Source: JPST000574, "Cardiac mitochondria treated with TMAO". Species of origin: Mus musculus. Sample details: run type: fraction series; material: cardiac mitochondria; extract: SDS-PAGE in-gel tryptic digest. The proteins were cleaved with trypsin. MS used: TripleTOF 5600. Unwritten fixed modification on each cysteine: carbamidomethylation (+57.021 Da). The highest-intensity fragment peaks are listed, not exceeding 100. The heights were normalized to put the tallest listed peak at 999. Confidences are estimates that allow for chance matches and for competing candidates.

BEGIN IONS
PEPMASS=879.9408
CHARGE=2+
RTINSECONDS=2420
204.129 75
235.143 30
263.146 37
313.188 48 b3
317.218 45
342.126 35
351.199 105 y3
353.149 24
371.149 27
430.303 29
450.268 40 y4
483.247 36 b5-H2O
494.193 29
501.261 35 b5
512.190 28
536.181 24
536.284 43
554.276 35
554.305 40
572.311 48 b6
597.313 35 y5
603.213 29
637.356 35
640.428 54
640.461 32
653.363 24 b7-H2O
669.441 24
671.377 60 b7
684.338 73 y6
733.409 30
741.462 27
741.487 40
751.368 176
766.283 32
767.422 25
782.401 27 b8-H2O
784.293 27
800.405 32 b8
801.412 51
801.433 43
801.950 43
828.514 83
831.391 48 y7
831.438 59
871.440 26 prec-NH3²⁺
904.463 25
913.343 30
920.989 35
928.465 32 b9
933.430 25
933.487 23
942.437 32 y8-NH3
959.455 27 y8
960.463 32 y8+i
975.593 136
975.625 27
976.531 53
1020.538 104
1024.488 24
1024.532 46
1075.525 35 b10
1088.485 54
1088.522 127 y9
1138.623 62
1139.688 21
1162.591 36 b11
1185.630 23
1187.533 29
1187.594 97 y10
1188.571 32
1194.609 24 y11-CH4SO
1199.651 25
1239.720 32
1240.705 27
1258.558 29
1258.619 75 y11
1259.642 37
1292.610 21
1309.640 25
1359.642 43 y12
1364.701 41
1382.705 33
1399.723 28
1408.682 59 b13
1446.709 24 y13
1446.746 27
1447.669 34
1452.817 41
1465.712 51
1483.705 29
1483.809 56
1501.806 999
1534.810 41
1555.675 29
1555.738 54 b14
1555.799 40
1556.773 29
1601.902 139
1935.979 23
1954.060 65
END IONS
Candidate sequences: {"ALQSTAVEQFSM(+15.99)VFGK": "99%"}
Formula: C78H123N19O25S
Theoretical neutral mass: 1757.8658 Da
Error: +0.7 ppm
Intensity explained: 25%
Source protein: Atypical kinase COQ8A, mitochondrial (Coq8a, Q60936)
Protein positions: 42-57
Protein's organism: Mus musculus
Observed mass: 1757.867 Da
Residues whose order the peaks leave open: A1-Q3, G15-K16